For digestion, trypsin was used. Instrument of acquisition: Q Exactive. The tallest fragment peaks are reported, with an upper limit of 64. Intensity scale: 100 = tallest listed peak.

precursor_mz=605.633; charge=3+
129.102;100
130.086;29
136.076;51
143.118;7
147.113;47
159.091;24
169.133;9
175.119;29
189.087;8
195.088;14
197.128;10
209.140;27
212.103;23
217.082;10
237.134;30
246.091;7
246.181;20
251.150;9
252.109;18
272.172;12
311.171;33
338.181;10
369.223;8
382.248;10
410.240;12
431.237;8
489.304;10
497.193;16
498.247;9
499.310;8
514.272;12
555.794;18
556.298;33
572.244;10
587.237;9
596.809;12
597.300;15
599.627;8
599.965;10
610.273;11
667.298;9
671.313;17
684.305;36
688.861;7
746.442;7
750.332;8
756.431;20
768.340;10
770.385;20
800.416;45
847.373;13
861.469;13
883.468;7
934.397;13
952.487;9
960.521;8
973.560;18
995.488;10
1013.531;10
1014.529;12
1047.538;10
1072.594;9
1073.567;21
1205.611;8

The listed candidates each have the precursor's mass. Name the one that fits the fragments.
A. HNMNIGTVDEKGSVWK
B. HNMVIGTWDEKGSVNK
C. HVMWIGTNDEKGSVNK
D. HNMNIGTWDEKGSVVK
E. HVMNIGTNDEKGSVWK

Choose D, HNMNIGTWDEKGSVVK.

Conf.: 99%
Ions assigned: 129.102 is y1-H2O, 130.086 is y1-NH3, 147.113 is y1, 159.091 is W immonium, 246.181 is y2, 252.109 is b2, 431.237 is y8^2, 489.304 is y5, 497.193 is b4, 599.627 is parent-H2O^3, 599.965 is parent-H2O^3 13C, 610.273 is b5, 667.298 is b6, 746.442 is y7, 750.332 is b7-H2O, 768.340 is b7, 861.469 is y8, 1047.538 is y9, 1205.611 is y11
Probable second peptide in the scan: EAYHAVVLSYGAEDHR/3 at m/z 606.29, with 175.119 is y1, 572.244 is b5, 671.313 is b6, 684.305 is y6, 770.385 is b7, 847.373 is y7, 883.468 is b8, 934.397 is y8